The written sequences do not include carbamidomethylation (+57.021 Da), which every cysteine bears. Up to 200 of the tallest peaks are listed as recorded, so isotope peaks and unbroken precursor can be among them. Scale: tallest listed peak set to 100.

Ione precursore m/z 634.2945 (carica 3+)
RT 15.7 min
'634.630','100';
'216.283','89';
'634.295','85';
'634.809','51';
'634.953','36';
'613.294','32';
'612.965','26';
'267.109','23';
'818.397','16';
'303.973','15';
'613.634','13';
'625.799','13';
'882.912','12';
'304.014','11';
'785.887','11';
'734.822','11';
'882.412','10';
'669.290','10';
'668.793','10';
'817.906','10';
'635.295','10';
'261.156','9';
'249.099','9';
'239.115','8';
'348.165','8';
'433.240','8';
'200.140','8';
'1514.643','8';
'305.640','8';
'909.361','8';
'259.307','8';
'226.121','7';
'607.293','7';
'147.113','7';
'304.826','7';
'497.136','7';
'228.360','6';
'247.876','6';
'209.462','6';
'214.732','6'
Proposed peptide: HEVAKPEM[Oxidation]SENAETANK
Match probability: 90%
Also possible: none
Share of listed intensity explained: 52% | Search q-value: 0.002 | From protein: LIM domain and actin binding 1 (LIMA1, A0A3Q1MSV9) | Protein positions: 170-186 | Residues whose order the peaks leave open: V3-K5, P6-E13, T14-A15
Assigned peaks:
147.113	y1
239.115	a2
249.099	b2-H2O
261.156	y2
267.109	b2
348.165	b3-H2O
433.240	y4
612.965	parent-CH4SO^3
613.294	parent-CH4SO^3 13C
613.634	parent-CH4SO^3 13C2
634.295	parent^3
634.630	parent^3 13C
668.793	y12^2
669.290	y12^2 13C
734.822	b13^2
882.412	y16^2
882.912	y16^2 13C

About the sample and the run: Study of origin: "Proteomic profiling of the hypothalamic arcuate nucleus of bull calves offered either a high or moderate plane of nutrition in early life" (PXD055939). Sample: Bos taurus. Recorded for this sample: material: hypothalamic arcuate nucleus. For digestion, trypsin was used. Spectra were acquired by HCD fragmentation; the instrument was Q Exactive HF.